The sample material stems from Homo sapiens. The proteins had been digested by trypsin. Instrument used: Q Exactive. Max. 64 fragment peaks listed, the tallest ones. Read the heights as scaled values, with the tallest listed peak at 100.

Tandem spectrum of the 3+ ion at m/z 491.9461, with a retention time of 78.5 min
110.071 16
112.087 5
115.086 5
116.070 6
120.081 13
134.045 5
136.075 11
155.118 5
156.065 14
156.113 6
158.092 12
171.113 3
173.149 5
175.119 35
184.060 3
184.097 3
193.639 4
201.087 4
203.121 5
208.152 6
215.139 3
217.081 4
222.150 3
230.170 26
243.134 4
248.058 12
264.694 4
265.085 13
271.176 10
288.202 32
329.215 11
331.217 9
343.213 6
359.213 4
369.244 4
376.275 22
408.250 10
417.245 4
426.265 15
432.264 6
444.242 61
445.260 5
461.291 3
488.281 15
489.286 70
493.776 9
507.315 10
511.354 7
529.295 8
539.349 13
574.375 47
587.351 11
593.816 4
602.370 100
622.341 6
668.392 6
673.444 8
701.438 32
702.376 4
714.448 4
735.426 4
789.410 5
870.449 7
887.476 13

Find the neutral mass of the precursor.
In daltons, 1472.816, from (m/z − 1.00728) × 3.

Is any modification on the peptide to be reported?
Modified: yes (a TMT 6/10/11-plex tag on the N-terminus).

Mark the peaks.
| m/z | ion |
|---|---|
| 112.087 | Imm-R-NH3 |
| 158.092 | y(1)-NH3 |
| 175.119 | y(1) |
| 193.639 | b(1)++ |
| 222.150 | b(2)++ |
| 230.170 | tag ion |
| 271.176 | y(2)-NH3 |
| 288.202 | y(2) |
| 343.213 | b(4)++ |
| 417.245 | y(3) |
| 426.265 | b(2)-NH3 |
| 444.242 | b(6)++ |
| 488.281 | y(4) |
| 493.776 | b(7)++ |
| 529.295 | b(8)++ |
| 539.349 | b(3)-NH3 |
| 587.351 | y(5) |
| 593.816 | b(9)++ |
| 668.392 | b(4)-NH3 |
| 702.376 | y(6) |
| 789.410 | y(7) |
| 870.449 | b(6)-NH3 |
| 887.476 | b(6) |

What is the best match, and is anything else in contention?
- (+229.16)-RGLESDVAELR - firm

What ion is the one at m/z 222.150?
You are looking at b(2)++ at m/z 222.150, which corresponds to the first 2 residues (RG), charge 2+.

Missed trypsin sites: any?
1: after R1.

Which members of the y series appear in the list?
y1, y2, y3, y4, y5, y6 and y7.